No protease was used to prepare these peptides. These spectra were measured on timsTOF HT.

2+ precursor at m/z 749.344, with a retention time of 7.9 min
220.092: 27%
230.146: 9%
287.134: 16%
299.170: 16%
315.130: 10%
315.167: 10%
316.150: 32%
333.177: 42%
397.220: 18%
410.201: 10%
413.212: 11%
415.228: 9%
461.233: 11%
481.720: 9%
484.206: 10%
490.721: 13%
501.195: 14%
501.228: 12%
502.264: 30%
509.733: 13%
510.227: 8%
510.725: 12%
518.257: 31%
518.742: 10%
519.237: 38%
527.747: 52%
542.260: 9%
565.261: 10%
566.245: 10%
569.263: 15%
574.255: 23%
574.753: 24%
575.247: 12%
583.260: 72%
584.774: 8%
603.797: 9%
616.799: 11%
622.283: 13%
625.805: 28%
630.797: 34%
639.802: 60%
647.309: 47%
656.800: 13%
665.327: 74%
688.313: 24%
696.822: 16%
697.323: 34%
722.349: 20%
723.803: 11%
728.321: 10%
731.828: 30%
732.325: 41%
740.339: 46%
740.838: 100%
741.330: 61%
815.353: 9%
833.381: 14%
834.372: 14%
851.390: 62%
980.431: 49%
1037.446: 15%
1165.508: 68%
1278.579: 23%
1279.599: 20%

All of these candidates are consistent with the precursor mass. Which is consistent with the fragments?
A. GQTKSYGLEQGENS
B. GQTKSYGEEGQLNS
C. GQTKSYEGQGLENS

Pick B, GQTKSYGEEGQLNS.

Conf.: almost certain, 99%
Fragment ions:
mz,ion
220.092,y2
287.134,b3
299.170,internal-GQL
315.130,internal-EGQ
315.167,y3-H2O
316.150,y3-NH3
333.177,y3
397.220,b4-H2O
413.212,internal-GQLN
415.228,b4
461.233,y4
481.720,b9-H2O^2
490.721,b9^2
501.228,y5-NH3
502.264,b5
510.227,b10-H2O^2
510.725,b10-NH3^2
518.257,y5
519.237,b10^2
574.255,b11-H2O^2
574.753,b11-NH3^2
583.260,b11^2
630.797,b12-H2O^2
639.802,b12^2
647.309,y6
656.800,y12^2
665.327,b6
688.313,b13-NH3^2
696.822,b13^2
722.349,b7
740.339,parent-H2O^2
740.838,parent-NH3^2
815.353,y8-H2O
833.381,b8-H2O
834.372,b8-NH3
851.390,b8
980.431,b9
1037.446,b10
1165.508,b11
1278.579,b12